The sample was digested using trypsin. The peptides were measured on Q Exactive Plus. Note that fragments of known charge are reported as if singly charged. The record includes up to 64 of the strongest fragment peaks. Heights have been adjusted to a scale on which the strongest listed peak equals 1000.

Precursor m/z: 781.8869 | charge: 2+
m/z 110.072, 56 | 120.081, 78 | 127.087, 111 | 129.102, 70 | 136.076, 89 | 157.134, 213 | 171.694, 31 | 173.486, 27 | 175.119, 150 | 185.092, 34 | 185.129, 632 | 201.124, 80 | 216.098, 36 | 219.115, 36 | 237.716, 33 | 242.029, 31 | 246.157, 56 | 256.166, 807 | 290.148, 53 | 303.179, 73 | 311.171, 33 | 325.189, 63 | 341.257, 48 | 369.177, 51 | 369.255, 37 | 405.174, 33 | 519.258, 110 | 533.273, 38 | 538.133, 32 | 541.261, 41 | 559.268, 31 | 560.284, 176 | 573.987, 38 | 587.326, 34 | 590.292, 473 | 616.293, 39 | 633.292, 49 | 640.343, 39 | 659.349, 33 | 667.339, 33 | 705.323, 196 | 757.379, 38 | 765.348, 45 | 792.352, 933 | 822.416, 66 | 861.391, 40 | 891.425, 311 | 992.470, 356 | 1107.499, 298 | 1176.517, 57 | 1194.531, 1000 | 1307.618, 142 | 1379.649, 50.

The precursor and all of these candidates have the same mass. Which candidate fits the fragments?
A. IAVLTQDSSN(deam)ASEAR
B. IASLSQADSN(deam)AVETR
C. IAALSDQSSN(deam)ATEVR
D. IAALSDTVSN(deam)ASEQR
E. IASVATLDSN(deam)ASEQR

Select D (IAALSDTVSN(deam)ASEQR).

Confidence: 0.99
Fragment annotation: 157.134 is a2, 175.119 is y1, 185.129 is b2, 201.124 is LS internal, 256.166 is b3, 303.179 is y2, 341.257 is a4, 369.255 is b4, 519.258 is y4, 590.292 is y5, 705.323 is y6, 792.352 is y7, 891.425 is y8, 992.470 is y9, 1107.499 is y10, 1176.517 is y11-18, 1194.531 is y11, 1307.618 is y12